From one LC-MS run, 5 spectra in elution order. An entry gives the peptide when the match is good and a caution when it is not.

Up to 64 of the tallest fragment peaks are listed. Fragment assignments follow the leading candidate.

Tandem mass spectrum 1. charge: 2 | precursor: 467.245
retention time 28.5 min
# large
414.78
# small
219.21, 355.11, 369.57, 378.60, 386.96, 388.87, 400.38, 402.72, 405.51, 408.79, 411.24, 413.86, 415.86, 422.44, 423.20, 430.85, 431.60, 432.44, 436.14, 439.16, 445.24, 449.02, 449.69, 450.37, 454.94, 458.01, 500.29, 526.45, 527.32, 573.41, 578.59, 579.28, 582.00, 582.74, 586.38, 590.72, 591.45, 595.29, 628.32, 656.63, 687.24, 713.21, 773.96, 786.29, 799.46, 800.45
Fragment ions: nothing assigned
First choice: unassigned

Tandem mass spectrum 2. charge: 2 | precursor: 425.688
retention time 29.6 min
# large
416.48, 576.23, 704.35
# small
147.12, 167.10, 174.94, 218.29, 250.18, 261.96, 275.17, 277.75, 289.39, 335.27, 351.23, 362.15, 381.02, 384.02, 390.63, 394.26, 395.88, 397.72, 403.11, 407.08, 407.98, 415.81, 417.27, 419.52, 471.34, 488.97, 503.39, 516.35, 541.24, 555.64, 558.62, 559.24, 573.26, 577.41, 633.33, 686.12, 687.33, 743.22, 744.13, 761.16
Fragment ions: nothing assigned
First choice: none found

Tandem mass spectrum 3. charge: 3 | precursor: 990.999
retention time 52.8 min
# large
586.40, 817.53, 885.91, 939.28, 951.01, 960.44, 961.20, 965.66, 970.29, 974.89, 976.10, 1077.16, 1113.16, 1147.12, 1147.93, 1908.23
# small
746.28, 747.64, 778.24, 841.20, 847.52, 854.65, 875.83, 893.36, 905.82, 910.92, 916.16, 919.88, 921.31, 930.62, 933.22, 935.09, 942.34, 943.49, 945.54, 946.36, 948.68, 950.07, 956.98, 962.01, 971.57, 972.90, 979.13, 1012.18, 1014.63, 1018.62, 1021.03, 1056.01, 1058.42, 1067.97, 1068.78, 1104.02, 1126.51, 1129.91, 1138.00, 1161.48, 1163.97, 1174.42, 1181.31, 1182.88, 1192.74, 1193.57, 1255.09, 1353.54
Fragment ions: nothing assigned
First choice: not identified

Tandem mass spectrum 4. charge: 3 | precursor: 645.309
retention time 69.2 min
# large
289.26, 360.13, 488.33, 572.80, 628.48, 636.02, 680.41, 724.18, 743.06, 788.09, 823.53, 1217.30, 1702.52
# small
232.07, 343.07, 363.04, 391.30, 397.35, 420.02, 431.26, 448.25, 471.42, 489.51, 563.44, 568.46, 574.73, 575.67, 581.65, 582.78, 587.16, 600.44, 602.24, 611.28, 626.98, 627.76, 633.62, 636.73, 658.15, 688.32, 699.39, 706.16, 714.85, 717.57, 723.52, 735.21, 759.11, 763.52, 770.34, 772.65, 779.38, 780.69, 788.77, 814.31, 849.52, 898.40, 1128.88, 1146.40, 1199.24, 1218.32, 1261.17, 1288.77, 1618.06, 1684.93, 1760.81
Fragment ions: nothing assigned
First choice: unknown

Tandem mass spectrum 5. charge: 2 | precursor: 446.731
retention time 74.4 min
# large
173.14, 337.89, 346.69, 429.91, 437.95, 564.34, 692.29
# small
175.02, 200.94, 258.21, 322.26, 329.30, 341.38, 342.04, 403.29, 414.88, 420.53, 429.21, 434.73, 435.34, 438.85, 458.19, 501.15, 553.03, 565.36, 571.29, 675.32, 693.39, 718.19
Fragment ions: nothing assigned
First choice: no reliable match

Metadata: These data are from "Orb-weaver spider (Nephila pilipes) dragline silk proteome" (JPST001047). The sample derives from Nephila pilipes. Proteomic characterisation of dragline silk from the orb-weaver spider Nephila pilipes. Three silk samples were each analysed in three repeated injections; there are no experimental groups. Sample conditions: material: dragline silk. Protein cleavage by trypsin. Data acquired on LTQ Orbitrap. The fragment scans are low resolution (about ±0.5 m/z).